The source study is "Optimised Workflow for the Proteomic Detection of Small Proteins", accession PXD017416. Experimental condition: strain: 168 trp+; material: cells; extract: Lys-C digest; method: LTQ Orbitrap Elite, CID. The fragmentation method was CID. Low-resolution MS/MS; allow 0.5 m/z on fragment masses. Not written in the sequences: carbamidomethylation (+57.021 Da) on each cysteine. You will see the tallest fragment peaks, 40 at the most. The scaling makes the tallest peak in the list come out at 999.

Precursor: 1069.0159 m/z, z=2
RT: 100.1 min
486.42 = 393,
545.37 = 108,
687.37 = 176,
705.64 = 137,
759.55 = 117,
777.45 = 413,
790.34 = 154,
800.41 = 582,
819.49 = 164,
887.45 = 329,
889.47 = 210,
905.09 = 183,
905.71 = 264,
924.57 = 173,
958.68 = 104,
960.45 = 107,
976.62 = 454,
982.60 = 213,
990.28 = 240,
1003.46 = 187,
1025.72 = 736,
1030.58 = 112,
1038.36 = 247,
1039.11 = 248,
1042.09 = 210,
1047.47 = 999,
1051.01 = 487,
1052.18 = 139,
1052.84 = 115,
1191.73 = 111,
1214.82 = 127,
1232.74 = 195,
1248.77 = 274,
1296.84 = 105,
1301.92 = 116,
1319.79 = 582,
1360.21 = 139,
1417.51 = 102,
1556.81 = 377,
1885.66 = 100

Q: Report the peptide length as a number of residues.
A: Peptide length = 23 residues.

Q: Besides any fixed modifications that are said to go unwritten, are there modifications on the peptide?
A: Affirmative: carbamylation on the N-terminus.

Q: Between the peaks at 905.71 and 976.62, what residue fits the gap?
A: The gap comes to 70.91. The residue that fits is alanine (A), residue mass 71.04.

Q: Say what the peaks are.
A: 777.45 y8, 905.71 y10, 976.62 y11, 1047.47 y12, 1191.73 y14, 1248.77 y15, 1319.79 y16, 924.57 y21(2+), 990.28 y22(2+), 705.64 b6, 889.47 b8, 1003.46 b10, 1232.74 b13, 545.37 y6-H2O, 759.55 y8-H2O, 887.45 y10-H2O, 958.68 y11-H2O, 1030.58 y12-NH3, 687.37 b6-H2O, 800.41 b7-H2O, 1214.82 b13-H2O, 1556.81 b17-H2O, 790.34 a7

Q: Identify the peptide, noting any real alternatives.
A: (carb)-DMVSQTIAGGSAAGATIGGTNSK
Probability correct: 90%

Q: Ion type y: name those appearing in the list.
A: y8, y10, y11, y12, y14, y15, y16, y21 and y22.

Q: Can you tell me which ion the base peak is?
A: The peak at m/z 1047.47 is the ion y12, which here means the last 12 residues (AAGATIGGTNSK), charge 1+.